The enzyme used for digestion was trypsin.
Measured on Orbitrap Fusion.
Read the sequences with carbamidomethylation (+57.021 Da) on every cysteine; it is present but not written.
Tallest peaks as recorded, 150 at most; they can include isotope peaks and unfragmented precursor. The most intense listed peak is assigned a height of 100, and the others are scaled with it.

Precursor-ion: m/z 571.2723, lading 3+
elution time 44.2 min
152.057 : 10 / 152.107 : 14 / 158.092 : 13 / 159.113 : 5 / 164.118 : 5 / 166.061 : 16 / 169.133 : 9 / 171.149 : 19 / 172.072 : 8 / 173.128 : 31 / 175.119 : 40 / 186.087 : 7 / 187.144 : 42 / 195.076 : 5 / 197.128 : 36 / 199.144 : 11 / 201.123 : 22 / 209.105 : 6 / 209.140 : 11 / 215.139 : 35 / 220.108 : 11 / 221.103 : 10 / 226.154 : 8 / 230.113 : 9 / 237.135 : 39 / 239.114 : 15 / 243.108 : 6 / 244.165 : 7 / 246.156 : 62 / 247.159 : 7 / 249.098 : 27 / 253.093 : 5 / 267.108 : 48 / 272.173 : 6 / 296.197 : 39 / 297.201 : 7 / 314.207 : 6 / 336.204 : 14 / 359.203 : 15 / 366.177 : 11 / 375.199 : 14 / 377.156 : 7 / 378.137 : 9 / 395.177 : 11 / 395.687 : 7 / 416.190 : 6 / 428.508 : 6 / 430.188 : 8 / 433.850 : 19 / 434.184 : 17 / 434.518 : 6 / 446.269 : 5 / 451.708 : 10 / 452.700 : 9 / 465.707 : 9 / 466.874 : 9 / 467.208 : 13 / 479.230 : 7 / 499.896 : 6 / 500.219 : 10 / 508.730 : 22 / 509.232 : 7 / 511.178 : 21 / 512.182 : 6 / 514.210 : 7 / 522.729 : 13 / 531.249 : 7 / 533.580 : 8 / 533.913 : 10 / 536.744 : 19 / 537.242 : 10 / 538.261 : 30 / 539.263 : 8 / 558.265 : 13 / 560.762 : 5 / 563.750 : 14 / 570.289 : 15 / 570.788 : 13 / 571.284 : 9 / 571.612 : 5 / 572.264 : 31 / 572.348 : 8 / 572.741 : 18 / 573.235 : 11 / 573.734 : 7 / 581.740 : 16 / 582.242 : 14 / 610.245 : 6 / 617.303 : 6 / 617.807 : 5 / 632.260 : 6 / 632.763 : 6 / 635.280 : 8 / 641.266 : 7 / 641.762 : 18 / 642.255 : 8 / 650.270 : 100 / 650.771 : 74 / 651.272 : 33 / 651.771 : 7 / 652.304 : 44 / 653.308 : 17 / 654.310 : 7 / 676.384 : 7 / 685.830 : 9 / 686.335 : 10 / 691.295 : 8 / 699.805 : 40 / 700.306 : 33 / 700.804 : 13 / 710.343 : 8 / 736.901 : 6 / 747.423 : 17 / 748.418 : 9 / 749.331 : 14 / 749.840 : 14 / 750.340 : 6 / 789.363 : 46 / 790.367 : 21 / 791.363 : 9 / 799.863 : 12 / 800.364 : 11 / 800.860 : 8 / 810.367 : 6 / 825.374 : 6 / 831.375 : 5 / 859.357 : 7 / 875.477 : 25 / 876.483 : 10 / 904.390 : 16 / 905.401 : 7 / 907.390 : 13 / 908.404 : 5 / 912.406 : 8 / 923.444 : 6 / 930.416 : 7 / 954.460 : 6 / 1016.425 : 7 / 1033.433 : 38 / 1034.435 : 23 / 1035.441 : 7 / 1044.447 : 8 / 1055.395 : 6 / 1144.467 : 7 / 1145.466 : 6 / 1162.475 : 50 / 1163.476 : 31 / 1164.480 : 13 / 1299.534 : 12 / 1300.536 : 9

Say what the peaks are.
175.119 y1 +R, 246.156 y2 +A, 375.199 y3 +E, 538.261 y4 +Y, 652.304 y5 +N, 789.363 y6 +H, 904.390 y7 +D, 452.700 y7 2+, 1033.433 y8 +E, 1162.475 y9 +E, 581.740 y9 2+, 1299.534 y10 +H, 650.270 y10 2+, 699.805 y11 2+ +V, 466.874 y11 3+, 749.331 y12 2+ +V, 499.896 y12 3+, 799.863 y13 2+ +T, 533.580 y13 3+, 215.139 b2 +LT, 314.207 b3 +V, 923.444 b8, 158.092 y1-NH3, 635.280 y5-NH3, 1144.467 y9-H2O, 641.266 y10-H2O 2+, 641.762 y10-NH3 2+, 691.295 y11-NH3 2+, 197.128 b2-H2O, 296.197 b3-H2O, 187.144 a2, 171.149 internal VV-CO, 173.128 internal TV-CO, 199.144 internal VV, 201.123 internal TV, 209.140 internal VH-CO, 237.135 internal VH, 253.093 internal DH, 336.204 internal VVH, 366.177 internal VHE, 511.178 internal HEED, 247.159 y2 13C, 297.201 b3-H2O 13C, 467.208 y11 3+ 13C, 512.182 internal HEED 13C, 533.913 y13 3+ 13C, 539.263 y4 13C, 582.242 y9 2+ 13C, 650.771 y10 2+ 13C, 651.272 y10 2+ 13C2, 651.771 y10 2+ 13C3, 653.308 y5 13C, 654.310 y5 13C2, 700.306 y11 2+ 13C, 700.804 y11 2+ 13C2, 790.367 y6 13C, 791.363 y6 13C2, 800.364 y13 2+ 13C, 800.860 y13 2+ 13C2, 905.401 y7 13C, 1034.435 y8 13C, 1035.441 y8 13C2, 1145.466 y9-H2O 13C, 1163.476 y9 13C, 1164.480 y9 13C2, 1300.536 y10 13C

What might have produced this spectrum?
LTVVHEEDHNYEAR (confidence 99%)
Probably mixed in: EHQAMVSALR (2+, m/z 571.29): 267.108 b2, 446.269 y4, 676.384 y6, 747.423 y7, 875.477 y8